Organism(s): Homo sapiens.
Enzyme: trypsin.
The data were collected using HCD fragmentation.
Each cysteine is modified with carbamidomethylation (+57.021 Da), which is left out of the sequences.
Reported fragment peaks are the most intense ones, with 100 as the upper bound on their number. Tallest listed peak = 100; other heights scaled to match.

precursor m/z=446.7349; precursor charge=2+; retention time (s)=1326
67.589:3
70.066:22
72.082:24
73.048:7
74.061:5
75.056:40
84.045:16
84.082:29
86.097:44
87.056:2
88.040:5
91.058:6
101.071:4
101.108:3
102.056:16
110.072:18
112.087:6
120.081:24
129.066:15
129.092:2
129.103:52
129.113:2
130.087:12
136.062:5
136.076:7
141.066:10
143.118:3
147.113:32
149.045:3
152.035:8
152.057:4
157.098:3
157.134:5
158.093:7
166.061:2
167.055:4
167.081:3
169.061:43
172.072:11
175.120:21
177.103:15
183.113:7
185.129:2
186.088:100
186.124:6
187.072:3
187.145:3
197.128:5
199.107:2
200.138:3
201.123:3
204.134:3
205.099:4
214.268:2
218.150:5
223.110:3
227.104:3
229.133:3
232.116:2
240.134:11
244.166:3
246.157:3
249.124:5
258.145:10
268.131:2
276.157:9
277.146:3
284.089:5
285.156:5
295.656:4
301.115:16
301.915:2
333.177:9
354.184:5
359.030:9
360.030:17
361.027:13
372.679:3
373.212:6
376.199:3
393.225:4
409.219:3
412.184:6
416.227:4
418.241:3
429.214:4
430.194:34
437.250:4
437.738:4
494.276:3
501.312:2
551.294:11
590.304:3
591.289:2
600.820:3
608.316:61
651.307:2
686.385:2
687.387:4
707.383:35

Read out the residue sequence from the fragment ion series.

The neutral mass of the precursor (m/z 446.7349, 2+) is 891.455 Da.

y ladder, starting at 19.018 for water plus a proton, read from the C-terminus:
y1 175.120: +156.102 = R
y2 246.157: +71.037 = A
y3 393.225: +147.068 = F
y4 494.276: +101.051 = T
y5 551.294: +57.018 = G
y6 608.316: +57.022 = G
y7 707.383: +99.067 = V
End of the y ladder to MH+: 185.08 = possibly A + N, or G + Q

b series, reading in from the N-terminus, initial value a proton (1.007):
b2 186.088: +185.081 = possibly A + N, or G + Q
b3 285.156: +99.068 = V

Result: [185.081 Da]VGGTFAR, incomplete where a mass is shown.

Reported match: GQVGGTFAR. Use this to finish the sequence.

Gap 185.081 -> GQ (185.080)
Its calculated mass is 891.456 Da, and the precursor gives 891.455.

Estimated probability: 99%
Peaks accounted for: V immonium = 72.082, T immonium = 74.061, Q-NH3 immonium = 84.045, Q immonium = 101.071, R-NH3 immonium = 112.087, F immonium = 120.081, R immonium = 129.113, a2 = 158.093, b2-NH3 = 169.061, y1 = 175.120, b2 = 186.088, y2-NH3 = 229.133, y2 = 246.157, b3-NH3 = 268.131, b3 = 285.156, y6-H2O^2+ = 295.656, y3-NH3 = 376.199, y3 = 393.225, y8-H2O^2+ = 409.219, y4 = 494.276, y5 = 551.294, y6-H2O = 590.304, y6-NH3 = 591.289, y6 = 608.316, y7 = 707.383